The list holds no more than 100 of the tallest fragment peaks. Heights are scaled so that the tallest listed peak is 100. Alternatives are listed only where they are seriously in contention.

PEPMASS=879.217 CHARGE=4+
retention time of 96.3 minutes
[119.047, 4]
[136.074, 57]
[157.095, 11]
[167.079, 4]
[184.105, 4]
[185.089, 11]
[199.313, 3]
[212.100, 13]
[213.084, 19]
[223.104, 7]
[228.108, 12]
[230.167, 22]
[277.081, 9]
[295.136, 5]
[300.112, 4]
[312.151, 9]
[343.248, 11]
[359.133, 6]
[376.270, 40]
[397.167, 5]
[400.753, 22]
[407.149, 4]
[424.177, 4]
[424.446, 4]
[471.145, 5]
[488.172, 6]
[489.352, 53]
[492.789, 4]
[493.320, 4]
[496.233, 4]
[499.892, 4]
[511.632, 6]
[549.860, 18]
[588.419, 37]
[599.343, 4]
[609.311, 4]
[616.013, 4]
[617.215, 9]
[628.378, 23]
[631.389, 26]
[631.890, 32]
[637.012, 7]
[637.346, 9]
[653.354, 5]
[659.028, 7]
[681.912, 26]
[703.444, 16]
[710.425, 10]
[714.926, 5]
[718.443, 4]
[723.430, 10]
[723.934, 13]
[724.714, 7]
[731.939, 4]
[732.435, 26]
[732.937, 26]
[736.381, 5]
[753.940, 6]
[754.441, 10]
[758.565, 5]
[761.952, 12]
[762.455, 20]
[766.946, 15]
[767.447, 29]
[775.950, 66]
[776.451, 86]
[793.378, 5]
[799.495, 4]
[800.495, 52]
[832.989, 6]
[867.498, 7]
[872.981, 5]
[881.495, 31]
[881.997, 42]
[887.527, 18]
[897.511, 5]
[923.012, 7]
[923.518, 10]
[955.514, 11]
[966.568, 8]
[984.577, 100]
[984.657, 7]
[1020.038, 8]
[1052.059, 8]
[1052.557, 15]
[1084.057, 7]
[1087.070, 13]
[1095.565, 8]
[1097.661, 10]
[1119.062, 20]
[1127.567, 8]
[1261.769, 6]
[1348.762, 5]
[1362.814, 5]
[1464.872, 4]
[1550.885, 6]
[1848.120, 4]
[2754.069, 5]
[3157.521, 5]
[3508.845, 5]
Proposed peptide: (+229.16)-ILGDK(+229.16)LYTTSPNM(+15.99)EESYLPSPDVLK(+229.16) (confident, 99%)
Mods: a TMT 6/10/11-plex tag on the N-terminus, a TMT 6/10/11-plex tag on K5, oxidation on M13 and a TMT 6/10/11-plex tag on K25
Molecular formula: C150[13C]12H260N31[15N]3O49S
Share of listed intensity explained: 75%
Bonds covered: 19 of 24
Protein match: Inactive phospholipase C-like protein 2 (Plcl2, Q8K394)
Species: Mus musculus
Precursor neutral mass: 3512.839 Da
Order taken from the database: L2-D4, P11-N12, M13-E15
Assigned peaks: y1 (376.270), y2 (489.352), y3 (588.419), y4 (703.444), y5 (800.495), y5 2+ (400.753), y6 (887.527), y7 (984.577), y7 2+ (492.789), y8 (1097.661), b1 (343.248), b4 (628.378), b5 2+ (493.320), b6 2+ (549.860), b7 (1261.769), b7 2+ (631.389), b8 (1362.814), b8 2+ (681.912), b9 2+ (732.435), b10 (1550.885), b10 2+ (775.950), b12 2+ (881.495), b15 2+ (1084.057), b16 2+ (1127.567), y7-H2O (966.568), b9-H2O 2+ (723.430), b10-H2O 2+ (766.946), b12-NH3 2+ (872.981), b16-NH3 2+ (1119.062), int SP-CO (157.095), int SP-H2O (167.079), int PN-CO (184.105), int SP (185.089), int PN (212.100), int PD (213.084), int M(+15.99)E (277.081), int SPD (300.112), int PDV (312.151), int PNM(+15.99) (359.133), int PSPD (397.167), int PNM(+15.99)E (488.172), int PSPDV (496.233), int PSPDVL (609.311), int PNM(+15.99)EE (617.215), immonium Y (136.074), cleaved tag (230.167), b7 2+ M+1 (631.890), b9-H2O 2+ M+1 (723.934), b9 2+ M+1 (732.937), b10 2+ M+1 (776.451), b12 2+ M+1 (881.997)

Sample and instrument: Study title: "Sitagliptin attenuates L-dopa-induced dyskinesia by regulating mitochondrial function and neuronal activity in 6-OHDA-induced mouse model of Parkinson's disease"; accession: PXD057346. The sample originates from Mus musculus. Sample details: run type: fraction series; material: striatum; mixed conditions: vehicle + L-dopa and sitagliptin + L-dopa; fraction: fraction 11. The peptides result from digestion with trypsin. Peptides were fragmented with HCD and the spectra were recorded on Orbitrap Exploris 240.